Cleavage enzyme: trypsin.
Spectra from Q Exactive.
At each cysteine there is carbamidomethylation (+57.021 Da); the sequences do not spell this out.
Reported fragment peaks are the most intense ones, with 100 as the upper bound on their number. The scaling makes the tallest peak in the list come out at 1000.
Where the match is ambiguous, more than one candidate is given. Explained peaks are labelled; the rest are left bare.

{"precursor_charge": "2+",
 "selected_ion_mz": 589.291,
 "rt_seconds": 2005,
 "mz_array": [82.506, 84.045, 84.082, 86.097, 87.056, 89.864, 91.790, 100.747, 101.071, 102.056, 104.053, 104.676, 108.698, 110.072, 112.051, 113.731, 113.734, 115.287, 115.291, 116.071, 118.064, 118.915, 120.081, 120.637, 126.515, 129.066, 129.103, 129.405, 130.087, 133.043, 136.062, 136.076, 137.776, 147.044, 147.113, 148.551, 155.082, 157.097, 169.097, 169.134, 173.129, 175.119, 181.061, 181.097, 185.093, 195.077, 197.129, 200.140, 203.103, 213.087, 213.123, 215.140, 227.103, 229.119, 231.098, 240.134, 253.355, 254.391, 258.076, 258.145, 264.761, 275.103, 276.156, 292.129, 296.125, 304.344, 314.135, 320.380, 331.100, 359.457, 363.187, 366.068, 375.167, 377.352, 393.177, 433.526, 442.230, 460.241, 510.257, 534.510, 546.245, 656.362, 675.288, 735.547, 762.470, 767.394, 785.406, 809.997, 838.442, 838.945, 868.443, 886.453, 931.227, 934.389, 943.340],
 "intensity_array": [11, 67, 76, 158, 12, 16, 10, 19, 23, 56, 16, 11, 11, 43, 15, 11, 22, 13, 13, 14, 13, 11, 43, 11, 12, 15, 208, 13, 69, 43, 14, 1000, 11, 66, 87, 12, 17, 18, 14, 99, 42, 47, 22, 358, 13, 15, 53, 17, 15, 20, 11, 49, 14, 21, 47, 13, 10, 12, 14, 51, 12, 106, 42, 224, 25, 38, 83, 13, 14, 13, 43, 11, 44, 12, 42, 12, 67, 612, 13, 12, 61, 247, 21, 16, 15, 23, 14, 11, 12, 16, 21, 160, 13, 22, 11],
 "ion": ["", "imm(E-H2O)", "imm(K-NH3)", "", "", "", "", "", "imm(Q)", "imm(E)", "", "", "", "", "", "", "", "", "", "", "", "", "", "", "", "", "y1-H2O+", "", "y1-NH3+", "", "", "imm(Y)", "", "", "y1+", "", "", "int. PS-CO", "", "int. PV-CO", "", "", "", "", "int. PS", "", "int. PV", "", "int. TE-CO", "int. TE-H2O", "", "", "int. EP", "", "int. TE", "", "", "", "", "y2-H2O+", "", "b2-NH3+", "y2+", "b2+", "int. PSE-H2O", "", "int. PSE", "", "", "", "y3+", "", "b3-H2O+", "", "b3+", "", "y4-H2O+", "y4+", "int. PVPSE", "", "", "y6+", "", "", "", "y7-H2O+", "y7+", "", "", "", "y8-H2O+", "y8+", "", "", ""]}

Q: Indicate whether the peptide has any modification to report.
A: Modifications to report: none.

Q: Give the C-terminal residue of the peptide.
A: Lysine [K].

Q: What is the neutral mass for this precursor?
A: With 1.00728 as the proton mass, (m/z − 1.00728) × 2 = 1176.567 Da.

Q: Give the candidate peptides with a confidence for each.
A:
1) YQTEPVPSEK (confidence 99%)

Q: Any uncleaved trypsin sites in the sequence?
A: No.

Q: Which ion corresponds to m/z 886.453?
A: m/z 886.453 corresponds to y8+, i.e. the last 8 residues (TEPVPSEK), charge 1+.